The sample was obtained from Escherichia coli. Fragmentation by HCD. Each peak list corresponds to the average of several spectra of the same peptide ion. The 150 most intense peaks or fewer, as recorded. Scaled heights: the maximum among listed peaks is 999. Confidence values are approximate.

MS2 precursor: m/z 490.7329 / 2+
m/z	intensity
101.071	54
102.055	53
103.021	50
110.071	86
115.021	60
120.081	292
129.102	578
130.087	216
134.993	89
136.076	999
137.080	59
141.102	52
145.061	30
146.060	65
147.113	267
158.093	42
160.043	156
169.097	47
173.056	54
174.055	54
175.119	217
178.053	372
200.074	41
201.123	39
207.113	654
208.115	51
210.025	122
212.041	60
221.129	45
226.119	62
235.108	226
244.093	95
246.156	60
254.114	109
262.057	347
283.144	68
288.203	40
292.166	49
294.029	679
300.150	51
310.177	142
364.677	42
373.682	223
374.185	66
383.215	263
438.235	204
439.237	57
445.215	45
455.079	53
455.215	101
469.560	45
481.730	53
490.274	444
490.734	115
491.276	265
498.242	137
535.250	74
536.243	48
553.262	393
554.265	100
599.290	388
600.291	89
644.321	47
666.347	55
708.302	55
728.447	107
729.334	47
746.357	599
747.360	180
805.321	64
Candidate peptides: {"AYFTDHAR": "99%"}
Modified residues: none | Calculated monoisotopic mass: 979.4512 Da | Share of listed intensity explained: 45% | Taxon: Escherichia coli | Order not fixed by the main ion series: none
Assignments:
- y(1) +R, 175.119
- y(2) +A, 246.156
- y(3) +H, 383.215
- y(4) +D, 498.242
- y(5) +T, 599.290
- y(5)++, 300.150
- y(6) +F, 746.357
- y(6)++, 373.682
- y(7)++ +Y, 455.215
- b(2) +AY, 235.108
- y(1)-NH3, 158.093
- y(6)-NH3, 729.334
- y(6)-H2O++, 364.677
- a(2), 207.113
- precursor-H2O++, 481.730
- precursor++, 490.734
- imm(H), 110.071
- imm(F), 120.081
- imm(Y), 136.076
- imm(Y) iso1, 137.080
- a(2) iso1, 208.115
- y(6)++ iso1, 374.185
- y(5) iso1, 600.291
- y(6) iso1, 747.360